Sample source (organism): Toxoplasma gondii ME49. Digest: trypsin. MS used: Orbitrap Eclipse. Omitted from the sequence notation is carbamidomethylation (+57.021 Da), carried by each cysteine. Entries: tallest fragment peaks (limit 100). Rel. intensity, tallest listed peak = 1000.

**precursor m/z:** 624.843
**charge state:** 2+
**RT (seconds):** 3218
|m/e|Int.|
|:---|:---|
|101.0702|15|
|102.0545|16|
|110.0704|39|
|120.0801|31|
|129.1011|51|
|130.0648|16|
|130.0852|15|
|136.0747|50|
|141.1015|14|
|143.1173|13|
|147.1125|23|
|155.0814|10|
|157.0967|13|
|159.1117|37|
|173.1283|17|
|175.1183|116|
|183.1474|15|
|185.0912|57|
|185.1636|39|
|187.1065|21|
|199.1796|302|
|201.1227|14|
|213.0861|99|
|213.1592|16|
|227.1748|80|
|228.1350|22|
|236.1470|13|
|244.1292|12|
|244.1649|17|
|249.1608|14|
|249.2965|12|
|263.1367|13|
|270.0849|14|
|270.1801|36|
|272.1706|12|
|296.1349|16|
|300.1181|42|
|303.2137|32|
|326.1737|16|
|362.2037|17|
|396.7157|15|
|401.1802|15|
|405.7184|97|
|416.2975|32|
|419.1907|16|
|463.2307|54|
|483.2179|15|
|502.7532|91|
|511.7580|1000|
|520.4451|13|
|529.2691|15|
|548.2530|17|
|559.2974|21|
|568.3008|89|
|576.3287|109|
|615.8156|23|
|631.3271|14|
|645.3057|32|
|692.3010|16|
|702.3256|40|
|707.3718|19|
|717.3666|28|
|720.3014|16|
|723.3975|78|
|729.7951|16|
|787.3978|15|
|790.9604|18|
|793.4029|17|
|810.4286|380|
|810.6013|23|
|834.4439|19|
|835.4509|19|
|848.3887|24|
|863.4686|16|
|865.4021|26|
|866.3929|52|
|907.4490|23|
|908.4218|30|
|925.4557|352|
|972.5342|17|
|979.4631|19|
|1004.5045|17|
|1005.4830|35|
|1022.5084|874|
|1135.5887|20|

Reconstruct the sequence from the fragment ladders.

The precursor m/z of 624.843 at charge 2+ translates to a neutral mass of 1247.671 Da.

y series read C-terminus first; origin at water plus a proton (19.018):
y1 175.1183: +156.1005 = R
y2 303.2137: +128.0954 = K
y3 416.2975: +113.0838 = L/I
y4 576.3287: +160.0312 = C(+57.02)
y5 723.3975: +147.0688 = F
y6 810.4286: +87.0311 = S
y7 925.4557: +115.0271 = D
y8 1022.5084: +97.0527 = P
y9 1135.5887: +113.0803 = L/I
Beyond the last y ion, up to the whole peptide (MH+): 113.09 = L/I

Peptide matched to the spectrum: ILPDSFCLKR, computed mass 1247.670 Da. The masses do not tell L from I, so that choice is not read from the ladders.

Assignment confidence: confident, 99%
Peak identities: 120.08 [Imm-F], 175.12 [y1], 185.09 [PD-CO internal], 199.18 [a2], 213.09 [PD internal], 227.17 [b2], 300.12 [PDS internal], 303.21 [y2], 326.17 [LPD internal], 362.20 [y5(2+)], 396.72 [y6-H2O(2+)], 405.72 [y6(2+)], 416.30 [y3], 463.23 [y7(2+)], 502.75 [y8-H2O(2+)], 511.76 [y8(2+)], 529.27 [b9-NH3(2+)], 559.30 [y4-NH3], 568.30 [y9(2+)], 576.33 [y4], 720.30 [PDSFCL internal], 723.40 [y5], 793.40 [y6-NH3], 810.43 [y6], 907.45 [y7-H2O], 908.42 [y7-NH3], 925.46 [y7], 1004.50 [y8-H2O], 1005.48 [y8-NH3], 1022.51 [y8], 1135.59 [y9]